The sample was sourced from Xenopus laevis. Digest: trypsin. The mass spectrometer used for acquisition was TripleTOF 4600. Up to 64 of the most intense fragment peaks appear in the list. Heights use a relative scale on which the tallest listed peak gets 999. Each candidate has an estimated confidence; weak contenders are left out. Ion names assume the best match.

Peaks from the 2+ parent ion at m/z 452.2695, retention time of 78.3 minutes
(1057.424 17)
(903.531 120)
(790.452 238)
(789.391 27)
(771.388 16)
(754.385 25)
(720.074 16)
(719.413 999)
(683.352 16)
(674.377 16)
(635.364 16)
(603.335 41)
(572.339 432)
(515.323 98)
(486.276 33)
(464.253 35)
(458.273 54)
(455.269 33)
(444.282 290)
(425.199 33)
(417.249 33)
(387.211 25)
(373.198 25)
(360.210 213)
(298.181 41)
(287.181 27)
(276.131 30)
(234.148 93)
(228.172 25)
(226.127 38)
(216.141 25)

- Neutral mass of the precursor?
  In daltons, 902.524, from (m/z − 1.00728) × 2.

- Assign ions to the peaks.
  234.148 is y2; 360.210 is y7++; 387.211 is y8-NH3++; 444.282 is y4; 515.323 is y5; 572.339 is y6; 719.413 is y7; 790.452 is y8; 903.531 is p

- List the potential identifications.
  LAFGAPISK 0.99

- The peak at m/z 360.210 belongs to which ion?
  At m/z 360.210: y7++, corresponding to the last 7 residues (FGAPISK), charge 2+.

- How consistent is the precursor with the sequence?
  Expected m/z 452.2686; deviation +2.1 ppm.

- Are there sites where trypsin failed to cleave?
  No, none.

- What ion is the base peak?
  Ion y7 is the peak at m/z 719.413: the last 7 residues (FGAPISK), charge 1+.